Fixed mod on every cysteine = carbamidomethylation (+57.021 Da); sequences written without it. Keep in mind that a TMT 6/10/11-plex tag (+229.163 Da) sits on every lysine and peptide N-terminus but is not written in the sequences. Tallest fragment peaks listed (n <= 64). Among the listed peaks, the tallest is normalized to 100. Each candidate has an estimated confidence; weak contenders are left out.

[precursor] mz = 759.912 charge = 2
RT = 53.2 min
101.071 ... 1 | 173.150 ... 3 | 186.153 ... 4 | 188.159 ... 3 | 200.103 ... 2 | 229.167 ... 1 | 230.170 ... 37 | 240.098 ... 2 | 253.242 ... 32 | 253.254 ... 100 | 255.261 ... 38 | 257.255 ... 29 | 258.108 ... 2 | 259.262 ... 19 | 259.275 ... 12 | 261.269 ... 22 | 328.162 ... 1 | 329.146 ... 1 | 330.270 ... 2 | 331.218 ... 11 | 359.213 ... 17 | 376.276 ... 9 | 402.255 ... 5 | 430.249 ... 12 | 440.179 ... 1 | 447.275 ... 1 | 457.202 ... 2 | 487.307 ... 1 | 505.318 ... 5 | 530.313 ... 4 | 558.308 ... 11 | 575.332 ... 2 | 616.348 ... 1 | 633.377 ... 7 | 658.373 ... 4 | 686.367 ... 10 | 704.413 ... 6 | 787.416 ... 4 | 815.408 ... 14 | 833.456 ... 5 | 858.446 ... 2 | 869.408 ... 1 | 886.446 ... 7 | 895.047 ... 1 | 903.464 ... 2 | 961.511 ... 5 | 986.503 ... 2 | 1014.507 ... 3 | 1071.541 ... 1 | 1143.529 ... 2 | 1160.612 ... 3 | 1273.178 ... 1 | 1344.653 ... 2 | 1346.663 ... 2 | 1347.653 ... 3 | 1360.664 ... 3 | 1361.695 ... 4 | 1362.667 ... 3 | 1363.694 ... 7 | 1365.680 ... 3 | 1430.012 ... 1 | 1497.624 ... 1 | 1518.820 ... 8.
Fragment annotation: {"101.071": "immonium Q", "230.170": "tag ion", "328.162": "int(AQQ)", "329.146": "int(QEA)", "331.218": "a1", "359.213": "b1", "376.276": "y1", "402.255": "a2", "430.249": "b2", "457.202": "int(AQQE)", "487.307": "y2-H2O", "505.318": "y2", "530.313": "a3", "558.308": "b3", "616.348": "y3-NH3", "633.377": "y3", "658.373": "a4", "686.367": "b4", "704.413": "y4", "787.416": "a5", "815.408": "b5", "833.456": "y5", "858.446": "a6", "886.446": "b6", "961.511": "y6", "1014.507": "b7", "1160.612": "y8", "1518.820": "precursor"}
Putative peptide: EAQQEAQEK - 99%
Modified residues: only the fixed ones; Molecular formula: C58[13C]8H109N15[15N]2O23; Share of listed intensity explained: 39%; Backbone bonds with an ion: 8 of 8; Precursor neutral mass: 1517.809 Da; Order taken from the database: none

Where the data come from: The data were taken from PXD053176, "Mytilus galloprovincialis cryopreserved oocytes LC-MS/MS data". The sample was obtained from Mytilus galloprovincialis. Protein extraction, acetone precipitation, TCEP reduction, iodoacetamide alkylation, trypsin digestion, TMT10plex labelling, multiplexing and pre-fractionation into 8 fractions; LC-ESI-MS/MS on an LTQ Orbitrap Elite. The sample: material: oocytes; multiplexed conditions: seawater control, DMSO 1.5 M, ethylene glycol 1.5 M, each cryoprotectant with flash freezing or monitored slow freezing; fraction: 1. Proteins were cut into peptides with trypsin. Spectra from LTQ Orbitrap Elite.